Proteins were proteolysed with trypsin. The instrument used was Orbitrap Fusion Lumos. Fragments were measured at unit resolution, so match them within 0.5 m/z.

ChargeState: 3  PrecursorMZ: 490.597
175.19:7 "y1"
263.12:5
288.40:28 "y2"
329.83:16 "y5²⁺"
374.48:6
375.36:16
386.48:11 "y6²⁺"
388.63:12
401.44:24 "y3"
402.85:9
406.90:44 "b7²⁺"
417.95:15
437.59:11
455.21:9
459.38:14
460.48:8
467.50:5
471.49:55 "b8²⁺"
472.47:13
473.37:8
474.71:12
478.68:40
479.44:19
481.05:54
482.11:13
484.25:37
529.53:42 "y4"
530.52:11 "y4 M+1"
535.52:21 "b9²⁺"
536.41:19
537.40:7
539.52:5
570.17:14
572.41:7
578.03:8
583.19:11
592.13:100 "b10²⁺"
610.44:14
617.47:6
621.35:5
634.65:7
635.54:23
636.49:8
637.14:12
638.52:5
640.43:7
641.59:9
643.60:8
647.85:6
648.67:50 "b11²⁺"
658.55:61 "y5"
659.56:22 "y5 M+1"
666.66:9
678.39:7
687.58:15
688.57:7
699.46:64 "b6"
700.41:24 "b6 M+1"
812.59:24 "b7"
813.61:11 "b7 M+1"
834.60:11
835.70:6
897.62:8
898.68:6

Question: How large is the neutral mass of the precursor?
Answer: 1468.769 Da, where the mass equals 3 times (m/z − 1.00728).

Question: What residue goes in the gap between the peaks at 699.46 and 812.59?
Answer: A gap of 113.13 fits leucine or isoleucine (L/I), residue mass 113.08.

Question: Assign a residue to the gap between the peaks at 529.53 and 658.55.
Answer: The gap amounts to 129.02; the matching residue is glutamate (E) at residue mass 129.04.

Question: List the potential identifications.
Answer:
1. HFAVDEIEQIIR (0.99)

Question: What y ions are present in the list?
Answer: y1, y2, y3, y4, y5 and y6.

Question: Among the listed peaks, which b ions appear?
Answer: b6, b7, b8, b9, b10 and b11.